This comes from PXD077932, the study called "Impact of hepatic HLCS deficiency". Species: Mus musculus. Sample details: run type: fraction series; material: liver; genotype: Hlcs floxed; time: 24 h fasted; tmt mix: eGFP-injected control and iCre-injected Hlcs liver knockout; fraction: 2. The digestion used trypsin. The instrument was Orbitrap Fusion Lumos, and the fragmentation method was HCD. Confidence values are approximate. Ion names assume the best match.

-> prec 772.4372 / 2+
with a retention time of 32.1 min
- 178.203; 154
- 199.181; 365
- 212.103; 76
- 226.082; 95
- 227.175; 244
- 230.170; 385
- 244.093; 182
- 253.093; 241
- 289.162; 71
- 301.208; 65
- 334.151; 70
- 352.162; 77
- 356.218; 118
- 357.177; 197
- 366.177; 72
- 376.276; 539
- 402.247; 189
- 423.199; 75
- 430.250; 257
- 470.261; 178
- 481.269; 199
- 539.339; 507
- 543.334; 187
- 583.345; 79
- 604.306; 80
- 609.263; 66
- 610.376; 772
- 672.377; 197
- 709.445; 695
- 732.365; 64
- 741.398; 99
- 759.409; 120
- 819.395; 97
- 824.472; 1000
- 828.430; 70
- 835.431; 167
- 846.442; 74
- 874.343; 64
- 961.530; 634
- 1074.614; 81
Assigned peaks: 376.276 = y1 | 539.339 = y2 | 610.376 = y3 | 709.445 = y4 | 824.472 = y5 | 961.530 = y6 | 481.269 = y6^2 | 1074.614 = y7 | 227.175 = b2 | 356.218 = b3 | 470.261 = b4 | 583.345 = b5 | 835.431 = b7 | 199.181 = a2 | 226.082 = internal EN-18 | 244.093 = internal EN | 253.093 = internal HD | 352.162 = internal HDV | 357.177 = internal IEN | 366.177 = internal LHD | 423.199 = internal HDVA | 230.170 = whole tag
Interpretation: IIENLHDVAYK(tmt) (confident)
Elemental formula: C68[13C]4H115N16[15N]O20
Intensity explained: 78%
Bonds covered: 9 of 10
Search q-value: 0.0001
Protein match: Cytochrome b-c1 complex subunit 2, mitochondrial (Uqcrc2, Q9DB77)
Residues: 173-183
Species: Mus musculus
Observed mass: 1542.860 Da